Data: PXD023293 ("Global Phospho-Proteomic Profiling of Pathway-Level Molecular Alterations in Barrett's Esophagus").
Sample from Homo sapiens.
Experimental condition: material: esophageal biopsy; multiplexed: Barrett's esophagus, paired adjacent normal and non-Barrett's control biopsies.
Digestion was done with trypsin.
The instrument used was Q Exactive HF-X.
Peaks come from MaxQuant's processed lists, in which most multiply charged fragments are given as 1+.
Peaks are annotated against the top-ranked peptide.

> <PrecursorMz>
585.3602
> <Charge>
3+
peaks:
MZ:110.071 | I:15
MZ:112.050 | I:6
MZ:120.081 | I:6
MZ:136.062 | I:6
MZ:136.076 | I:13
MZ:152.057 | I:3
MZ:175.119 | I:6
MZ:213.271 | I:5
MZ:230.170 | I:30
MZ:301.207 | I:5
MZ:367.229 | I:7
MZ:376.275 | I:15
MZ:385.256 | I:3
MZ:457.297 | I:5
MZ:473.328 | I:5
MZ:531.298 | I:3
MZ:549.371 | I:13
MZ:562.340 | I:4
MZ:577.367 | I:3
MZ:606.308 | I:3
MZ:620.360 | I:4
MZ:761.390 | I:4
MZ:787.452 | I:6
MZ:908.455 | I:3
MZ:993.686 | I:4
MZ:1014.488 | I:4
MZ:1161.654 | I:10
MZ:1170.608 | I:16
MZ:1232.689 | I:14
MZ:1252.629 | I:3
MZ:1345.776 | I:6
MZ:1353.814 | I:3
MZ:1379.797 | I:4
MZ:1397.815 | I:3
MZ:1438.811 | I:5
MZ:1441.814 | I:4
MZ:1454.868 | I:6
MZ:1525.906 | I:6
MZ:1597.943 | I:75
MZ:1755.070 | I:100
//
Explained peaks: y1 = 376.275; y4 = 993.686; b1 = 301.207; b3 = 531.298; b5 = 761.390; b6 = 908.455; immonium F = 120.081; whole tag = 230.170
Putative peptide: [TMT6plex]-ATETEFIK[TMT6plex]K[TMT6plex], 0.90
PTMs: a TMT 6/10/11-plex tag on the N-terminus, a TMT 6/10/11-plex tag on K8 and a TMT 6/10/11-plex tag on K9; Formula: C72[13C]12H139N14[15N]3O22; Monoisotopic mass: 1753.0594 Da; Bonds covered: 5 of 8; Organism: Homo sapiens